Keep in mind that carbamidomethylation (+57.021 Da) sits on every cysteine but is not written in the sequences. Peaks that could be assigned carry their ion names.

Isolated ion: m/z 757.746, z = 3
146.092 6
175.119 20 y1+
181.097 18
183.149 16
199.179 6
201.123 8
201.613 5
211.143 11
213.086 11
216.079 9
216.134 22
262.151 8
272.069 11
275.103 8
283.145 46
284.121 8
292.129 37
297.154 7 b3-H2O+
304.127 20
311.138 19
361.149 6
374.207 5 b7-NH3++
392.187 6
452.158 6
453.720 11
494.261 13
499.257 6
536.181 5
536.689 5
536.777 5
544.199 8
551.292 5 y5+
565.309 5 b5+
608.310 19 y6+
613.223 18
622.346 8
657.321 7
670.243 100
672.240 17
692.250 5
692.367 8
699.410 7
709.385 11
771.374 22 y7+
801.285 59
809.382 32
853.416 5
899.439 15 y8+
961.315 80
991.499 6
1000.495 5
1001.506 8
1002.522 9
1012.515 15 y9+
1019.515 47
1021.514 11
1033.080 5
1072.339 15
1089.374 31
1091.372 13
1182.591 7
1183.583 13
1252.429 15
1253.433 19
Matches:
- QSVLHAKPDGLILQYGTAGFR - very likely, 90%
Calculated monoisotopic mass: 2270.2172 Da
Matched intensity: 11%
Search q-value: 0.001
Protein: Phosphoacetylglucosamine mutase (PGM3, A0A3Q1LUV2)
Location: 190-210
Taxon: Bos taurus

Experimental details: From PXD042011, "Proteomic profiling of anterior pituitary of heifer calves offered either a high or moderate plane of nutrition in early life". The sample comes from Bos taurus. Sample details: material: anterior pituitary; time: 21 weeks of age. Digestion was done with trypsin. Acquisition details: instrument Q Exactive HF, fragmentation HCD.